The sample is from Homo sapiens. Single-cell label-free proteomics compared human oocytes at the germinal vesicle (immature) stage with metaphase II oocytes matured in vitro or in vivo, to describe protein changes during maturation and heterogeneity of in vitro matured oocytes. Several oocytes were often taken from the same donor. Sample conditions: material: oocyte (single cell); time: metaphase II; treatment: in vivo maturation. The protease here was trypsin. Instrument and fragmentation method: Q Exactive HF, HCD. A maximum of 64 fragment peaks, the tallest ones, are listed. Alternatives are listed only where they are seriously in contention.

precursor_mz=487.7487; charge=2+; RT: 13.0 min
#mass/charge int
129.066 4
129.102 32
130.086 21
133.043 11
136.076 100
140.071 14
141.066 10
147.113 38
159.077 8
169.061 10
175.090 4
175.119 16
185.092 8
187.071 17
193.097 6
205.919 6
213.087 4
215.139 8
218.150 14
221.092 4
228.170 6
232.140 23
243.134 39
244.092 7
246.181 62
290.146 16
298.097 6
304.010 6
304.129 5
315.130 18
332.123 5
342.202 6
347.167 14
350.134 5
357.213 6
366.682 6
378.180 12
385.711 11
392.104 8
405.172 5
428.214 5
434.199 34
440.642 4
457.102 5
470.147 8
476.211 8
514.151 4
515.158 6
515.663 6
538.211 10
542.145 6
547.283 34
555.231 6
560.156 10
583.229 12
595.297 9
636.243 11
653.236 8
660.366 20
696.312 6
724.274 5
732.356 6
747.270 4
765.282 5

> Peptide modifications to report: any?
Yes, this peptide carries deamidation on N7.

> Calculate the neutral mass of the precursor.
It is 973.483 Da, since (m/z − 1.00728) × 2 gives that value.

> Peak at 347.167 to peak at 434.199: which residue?
Gap 87.032: serine (S), residue mass 87.032.

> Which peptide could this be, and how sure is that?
{"ADQLLSN[Deamidated]GR": "99%"}

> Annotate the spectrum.
| m/z | ion |
|---|---|
| 159.077 | a2 |
| 169.061 | b2-H2O |
| 175.119 | y1 |
| 187.071 | b2 |
| 232.140 | y2 |
| 315.130 | b3 |
| 347.167 | y3 |
| 385.711 | y7-H2O^2 |
| 428.214 | b4 |
| 434.199 | y4 |
| 547.283 | y5 |
| 660.366 | y6 |

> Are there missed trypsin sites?
The peptide contains none.